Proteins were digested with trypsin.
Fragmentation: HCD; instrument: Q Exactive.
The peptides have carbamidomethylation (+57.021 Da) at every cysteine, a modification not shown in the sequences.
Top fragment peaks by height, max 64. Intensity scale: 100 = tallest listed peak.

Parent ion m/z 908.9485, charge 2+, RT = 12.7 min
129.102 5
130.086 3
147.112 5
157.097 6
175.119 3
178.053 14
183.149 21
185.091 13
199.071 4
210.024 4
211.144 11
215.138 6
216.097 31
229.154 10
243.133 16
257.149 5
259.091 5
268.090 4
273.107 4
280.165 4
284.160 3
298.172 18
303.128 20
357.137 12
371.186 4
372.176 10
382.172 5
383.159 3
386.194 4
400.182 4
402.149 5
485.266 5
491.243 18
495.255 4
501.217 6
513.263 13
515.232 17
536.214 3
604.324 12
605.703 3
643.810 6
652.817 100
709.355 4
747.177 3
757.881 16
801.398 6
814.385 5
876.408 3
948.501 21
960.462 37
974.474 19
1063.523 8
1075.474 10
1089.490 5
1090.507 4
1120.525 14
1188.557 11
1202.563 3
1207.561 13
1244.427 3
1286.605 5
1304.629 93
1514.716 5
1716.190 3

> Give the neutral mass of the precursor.
A neutral mass of 1815.882 Da follows from (m/z − 1.00728) × 2.

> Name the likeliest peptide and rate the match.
{"SQSPLPSGN(+0.98)GSSIISQEK": "99%"}

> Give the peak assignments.
y1-H2O = 129.10 | y1-NH3 = 130.09 | y1 = 147.11 | SP-CO internal = 157.10 | PL-CO internal = 183.15 | SP internal = 185.09 | b2-NH3 = 199.07 | PL internal = 211.14 | b2 = 216.10 | SPL-H2O internal = 280.17 | SPL internal = 298.17 | b3 = 303.13 | PSGN(+0.98) internal = 357.14 | b4-H2O = 382.17 | b4-NH3 = 383.16 | b4 = 400.18 | y4 = 491.24 | b5-H2O = 495.26 | b5 = 513.26 | y5 = 604.32 | y13-H2O++ = 643.81 | y13++ = 652.82 | y14++ = 709.36 | y15++ = 757.88 | y16++ = 801.40 | y9 = 948.50 | y10 = 1063.52 | y12 = 1207.56 | y13-H2O = 1286.61 | y13 = 1304.63

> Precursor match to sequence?
A theoretical m/z of 908.9498 puts the error at -1.4 ppm.

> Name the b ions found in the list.
b2, b3, b4 and b5.

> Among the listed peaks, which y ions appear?
y1, y4, y5, y9, y10, y12, y13, y14, y15 and y16.